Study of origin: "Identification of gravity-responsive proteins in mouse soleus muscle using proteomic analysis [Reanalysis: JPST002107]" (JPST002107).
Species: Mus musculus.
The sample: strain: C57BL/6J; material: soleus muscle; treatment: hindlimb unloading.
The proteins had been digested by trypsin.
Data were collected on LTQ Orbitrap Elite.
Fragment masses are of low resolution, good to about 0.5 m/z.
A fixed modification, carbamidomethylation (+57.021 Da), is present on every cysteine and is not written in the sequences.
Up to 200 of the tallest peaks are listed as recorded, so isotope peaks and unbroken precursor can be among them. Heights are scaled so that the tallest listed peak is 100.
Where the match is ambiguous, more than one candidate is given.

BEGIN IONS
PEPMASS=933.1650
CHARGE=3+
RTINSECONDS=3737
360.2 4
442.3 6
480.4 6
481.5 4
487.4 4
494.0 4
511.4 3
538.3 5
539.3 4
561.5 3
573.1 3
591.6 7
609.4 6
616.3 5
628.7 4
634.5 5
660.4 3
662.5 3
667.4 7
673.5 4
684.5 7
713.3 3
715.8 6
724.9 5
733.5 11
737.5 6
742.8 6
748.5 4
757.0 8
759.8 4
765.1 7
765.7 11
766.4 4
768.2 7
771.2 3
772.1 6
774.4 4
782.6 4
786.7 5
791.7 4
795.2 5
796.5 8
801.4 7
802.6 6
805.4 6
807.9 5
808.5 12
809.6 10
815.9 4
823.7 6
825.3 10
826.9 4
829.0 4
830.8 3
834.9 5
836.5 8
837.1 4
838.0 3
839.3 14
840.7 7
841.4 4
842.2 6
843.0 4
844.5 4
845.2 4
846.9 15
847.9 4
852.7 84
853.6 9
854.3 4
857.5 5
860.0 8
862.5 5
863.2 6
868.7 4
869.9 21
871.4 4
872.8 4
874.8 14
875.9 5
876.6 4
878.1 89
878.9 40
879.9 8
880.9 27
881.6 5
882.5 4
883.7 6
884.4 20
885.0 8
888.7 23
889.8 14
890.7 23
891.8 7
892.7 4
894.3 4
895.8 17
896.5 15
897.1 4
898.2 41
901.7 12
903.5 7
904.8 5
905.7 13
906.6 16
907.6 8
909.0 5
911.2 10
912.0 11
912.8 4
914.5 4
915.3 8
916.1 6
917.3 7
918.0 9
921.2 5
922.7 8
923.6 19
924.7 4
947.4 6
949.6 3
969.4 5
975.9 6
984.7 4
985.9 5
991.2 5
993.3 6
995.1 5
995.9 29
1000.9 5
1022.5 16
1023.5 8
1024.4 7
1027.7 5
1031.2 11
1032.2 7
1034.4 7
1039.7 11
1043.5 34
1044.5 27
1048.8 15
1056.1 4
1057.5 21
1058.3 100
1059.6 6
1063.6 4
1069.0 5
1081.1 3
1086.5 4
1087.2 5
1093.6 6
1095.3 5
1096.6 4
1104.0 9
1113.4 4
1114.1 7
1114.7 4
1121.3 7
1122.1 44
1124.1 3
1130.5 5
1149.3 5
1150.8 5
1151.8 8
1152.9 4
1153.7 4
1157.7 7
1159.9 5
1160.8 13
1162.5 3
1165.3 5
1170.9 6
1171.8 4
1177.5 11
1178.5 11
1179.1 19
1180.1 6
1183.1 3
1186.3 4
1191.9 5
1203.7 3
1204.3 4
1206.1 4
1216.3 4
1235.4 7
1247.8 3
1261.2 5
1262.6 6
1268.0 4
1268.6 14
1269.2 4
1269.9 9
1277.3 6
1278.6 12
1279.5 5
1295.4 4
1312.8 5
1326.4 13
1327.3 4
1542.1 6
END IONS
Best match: IEAQNKPFDAK(+14.02)SSVFVVDAKESFVK
Confidence: probable, 85%
Close rivals: -
Modifications: methylation on K11
Matched intensity: 29%
Bond coverage: 14 of 24
Measured neutral mass: 2796.473 Da
Residues whose order the peaks leave open: A3-Q4, P7-D9, A10-V14, E21-V24
Peaks accounted for:
- 609.4: y5
- 737.5: y6
- 808.5: y7
- 923.6: y8
- 1022.5: y9
- 1268.6: y11
- 878.1: y16^2
- 1057.5: y19^2
- 1122.1: y20^2
- 1178.5: y21^2
- 1278.6: y23^2
- 852.7: y23^3
- 895.8: y24^3
- 442.3: b4
- 1043.5: b9
- 765.7: b14^2
- 839.3: b15^2
- 888.7: b16^2
- 995.9: b18^2
- 1031.2: b19^2
- 1326.4: b24^2
- 924.7: y8 M+1
- 1023.5: y9 M+1
- 1044.5: b9 M+1